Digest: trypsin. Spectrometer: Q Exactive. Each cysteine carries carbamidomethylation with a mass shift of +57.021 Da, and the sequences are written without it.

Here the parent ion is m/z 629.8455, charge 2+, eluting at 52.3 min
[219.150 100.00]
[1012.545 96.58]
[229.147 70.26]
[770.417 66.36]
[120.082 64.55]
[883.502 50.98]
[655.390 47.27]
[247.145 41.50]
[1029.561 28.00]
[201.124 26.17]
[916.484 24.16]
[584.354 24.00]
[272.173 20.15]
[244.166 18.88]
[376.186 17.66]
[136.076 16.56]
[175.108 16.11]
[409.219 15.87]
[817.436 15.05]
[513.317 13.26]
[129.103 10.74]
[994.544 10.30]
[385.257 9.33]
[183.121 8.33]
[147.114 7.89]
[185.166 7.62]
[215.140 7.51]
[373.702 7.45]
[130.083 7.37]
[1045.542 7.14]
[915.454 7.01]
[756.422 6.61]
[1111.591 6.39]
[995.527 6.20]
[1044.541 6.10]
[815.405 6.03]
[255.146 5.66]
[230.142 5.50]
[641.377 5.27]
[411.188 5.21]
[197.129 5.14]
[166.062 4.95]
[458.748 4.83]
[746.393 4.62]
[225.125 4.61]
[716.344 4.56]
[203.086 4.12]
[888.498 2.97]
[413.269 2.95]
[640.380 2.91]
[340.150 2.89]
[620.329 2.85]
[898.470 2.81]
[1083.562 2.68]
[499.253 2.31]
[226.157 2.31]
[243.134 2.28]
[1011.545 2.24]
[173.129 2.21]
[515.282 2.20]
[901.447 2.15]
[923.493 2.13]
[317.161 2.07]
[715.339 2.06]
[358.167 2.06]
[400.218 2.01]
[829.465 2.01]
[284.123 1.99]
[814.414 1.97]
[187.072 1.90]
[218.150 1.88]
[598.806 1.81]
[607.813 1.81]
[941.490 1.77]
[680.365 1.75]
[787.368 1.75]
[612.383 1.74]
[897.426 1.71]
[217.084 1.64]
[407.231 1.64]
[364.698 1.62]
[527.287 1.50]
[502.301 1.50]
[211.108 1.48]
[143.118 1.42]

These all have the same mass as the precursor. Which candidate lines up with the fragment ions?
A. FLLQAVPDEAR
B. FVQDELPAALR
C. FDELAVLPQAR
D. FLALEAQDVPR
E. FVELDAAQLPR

E, sequence FVELDAAQLPR. Matched b and y ions per candidate: 2 for A, 3 for B, 2 for C, 3 for D and 10 for E.

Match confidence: secure, 99%
Peak annotations: 219.150 (a2), 1012.545 (y9), 770.417 (y7), 120.082 (Imm-F), 883.502 (y8), 655.390 (y6), 247.145 (b2), 584.354 (y5), 272.173 (y2), 376.186 (b3), 513.317 (y4), 994.544 (y9-H2O), 385.257 (y3), 215.140 (int EL-CO), 995.527 (y9-NH3), 255.146 (y2-NH3), 225.125 (int EL-H2O), 243.134 (int EL), 187.072 (int DA)